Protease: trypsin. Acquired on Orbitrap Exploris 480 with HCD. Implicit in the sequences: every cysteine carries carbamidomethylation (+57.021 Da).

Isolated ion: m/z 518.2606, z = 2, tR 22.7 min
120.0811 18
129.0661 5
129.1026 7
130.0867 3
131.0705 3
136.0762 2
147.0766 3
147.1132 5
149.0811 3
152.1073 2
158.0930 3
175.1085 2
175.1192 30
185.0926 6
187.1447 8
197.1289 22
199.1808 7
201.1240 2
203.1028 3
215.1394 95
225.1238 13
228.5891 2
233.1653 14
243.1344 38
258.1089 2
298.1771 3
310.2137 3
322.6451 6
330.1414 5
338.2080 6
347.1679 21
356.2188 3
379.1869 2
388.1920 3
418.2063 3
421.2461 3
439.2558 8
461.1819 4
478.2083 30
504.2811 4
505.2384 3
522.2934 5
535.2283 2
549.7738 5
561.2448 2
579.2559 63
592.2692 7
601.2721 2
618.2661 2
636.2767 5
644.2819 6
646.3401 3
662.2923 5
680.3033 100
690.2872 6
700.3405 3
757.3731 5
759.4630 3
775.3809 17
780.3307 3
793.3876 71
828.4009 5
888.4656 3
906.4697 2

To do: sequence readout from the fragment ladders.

Since the precursor at m/z 518.2606 has charge 2+, its neutral mass is 1034.507 Da.

The y ladder begins at 19.018 (water plus a proton) and is read from the C-terminus:
y1 175.1192: +156.1014 = R
y3 347.1679: +172.0487 = possibly D + G
y4 478.2083: +131.0404 = M
y5 579.2559: +101.0476 = T
y6 680.3033: +101.0474 = T
y7 793.3876: +113.0843 = L/I
y8 906.4697: +113.0821 = L/I
Delta mass, final y ion to intact peptide (MH+): 129.04 = E

b ions read from the N-terminal end; the starting point is a proton (1.007):
b2 243.1344: +242.1271 = possibly E + L/I, or K + N
b3 356.2188: +113.0844 = L/I

Sequence with mass gaps: ELLTTM[172.0487]R. L stands for leucine or isoleucine, which have the same mass.

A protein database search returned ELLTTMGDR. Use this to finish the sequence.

- GD: calculated 172.048, observed 172.0487
Peptide mass: 1034.507 Da (calculated).

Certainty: secure
Explained peaks: 158.0930 is y1-NH3 | 175.1085 is internal-TT-CO | 175.1192 is y1 | 185.0926 is internal-TT-H2O | 203.1028 is internal-TT | 215.1394 is a2 | 225.1238 is b2-H2O | 243.1344 is b2 | 330.1414 is y3-NH3 | 338.2080 is b3-H2O | 347.1679 is y3 | 356.2188 is b3 | 388.1920 is y7-H2O++ | 439.2558 is b4-H2O | 461.1819 is y4-NH3 | 478.2083 is y4 | 561.2448 is y5-H2O | 579.2559 is y5 | 662.2923 is y6-H2O | 680.3033 is y6 | 775.3809 is y7-H2O | 793.3876 is y7 | 888.4656 is y8-H2O | 906.4697 is y8